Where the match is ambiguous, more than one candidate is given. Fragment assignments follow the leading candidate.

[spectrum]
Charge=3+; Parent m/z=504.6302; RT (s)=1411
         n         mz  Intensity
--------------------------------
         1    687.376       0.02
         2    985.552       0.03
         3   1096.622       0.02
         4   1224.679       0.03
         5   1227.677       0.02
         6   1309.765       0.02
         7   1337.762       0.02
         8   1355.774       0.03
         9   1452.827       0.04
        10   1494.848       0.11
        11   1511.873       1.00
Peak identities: 1511.873 parent+, 1355.774 y12+, 1224.679 b11+, 985.552 y9+, 1337.762 b12+, 1309.765 a12+, 1096.622 b10+, 1227.677 y11+, 687.376 y6+
Proposed peptide: RKLEAARAAEQLR
Conf.: good
Molecular formula: C63H114N24O19
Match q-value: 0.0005
Source protein: HLA class I histocompatibility antigen, C alpha chain (HLA-C, P10321)
Protein positions: 169-181
Neutral mass: 1510.869 Da
Residues whose order the peaks leave open: L3-E4, A5-R7, A8-E10

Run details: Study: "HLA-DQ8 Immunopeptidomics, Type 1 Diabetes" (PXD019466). The sample was prepared from Homo sapiens. Cells lysed, HLA-DQ purified with anti-DQ antibody (SPV-L3), peptides eluted with acetic acid, RP-HPLC fractionated, concatenated fractions analysed by nanoLC on Orbitrap Fusion, data-dependent acquisition. Recorded for this sample: material: B lymphoblastoid cells (EBV-transformed), HLA-DQ8 immunopurified peptides; extract: anti-HLA-DQ immunoaffinity, acid elution. Keep in mind that nobody digested this sample with a protease before measuring it. MS/MS acquired on Orbitrap Fusion.